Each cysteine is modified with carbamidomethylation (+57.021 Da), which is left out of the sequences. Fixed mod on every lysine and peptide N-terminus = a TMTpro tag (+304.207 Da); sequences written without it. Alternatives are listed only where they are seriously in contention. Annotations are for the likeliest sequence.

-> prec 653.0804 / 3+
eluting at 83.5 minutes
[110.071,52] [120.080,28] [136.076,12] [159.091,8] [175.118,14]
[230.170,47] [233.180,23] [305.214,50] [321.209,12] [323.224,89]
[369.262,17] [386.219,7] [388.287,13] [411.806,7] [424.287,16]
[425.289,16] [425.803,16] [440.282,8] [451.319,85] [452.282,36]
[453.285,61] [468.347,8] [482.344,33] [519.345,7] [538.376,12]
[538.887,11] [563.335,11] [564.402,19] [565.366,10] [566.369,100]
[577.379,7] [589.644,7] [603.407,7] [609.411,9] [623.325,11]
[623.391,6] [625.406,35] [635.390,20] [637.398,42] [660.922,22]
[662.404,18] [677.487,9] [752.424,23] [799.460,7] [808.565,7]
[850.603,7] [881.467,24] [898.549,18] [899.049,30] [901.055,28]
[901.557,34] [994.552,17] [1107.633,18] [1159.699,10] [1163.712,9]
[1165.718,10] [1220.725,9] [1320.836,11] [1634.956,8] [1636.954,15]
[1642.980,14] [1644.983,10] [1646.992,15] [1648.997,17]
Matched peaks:
m/z 159.091: W immonium
m/z 305.214: intact tag
m/z 369.262: b1(2+)
m/z 425.803: b2(2+)
m/z 451.319: y1
m/z 482.344: b3(2+)
m/z 538.887: b4(2+)
m/z 603.407: b5(2+)
m/z 637.398: y2
m/z 660.922: b6(2+)
m/z 752.424: y3
m/z 850.603: b2
m/z 881.467: y4
m/z 994.552: y5
m/z 1107.633: y6
m/z 1220.725: y7
m/z 1320.836: b6
Proposed peptide: KILIEDWK
How sure: 99%
Next best: none
Elemental formula: C74[13C]21H156N14[15N]6O22
Monoisotopic mass: 1956.2230 Da
Explained intensity: 29%
Backbone bonds with an ion: 7 of 7
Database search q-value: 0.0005
Protein's organism: Homo sapiens
Measured neutral mass: 1956.219 Da
Stretches of unproven order: none

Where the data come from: Biological source: Homo sapiens. Digestion: trypsin. Run on Orbitrap Exploris 480, fragmented with HCD.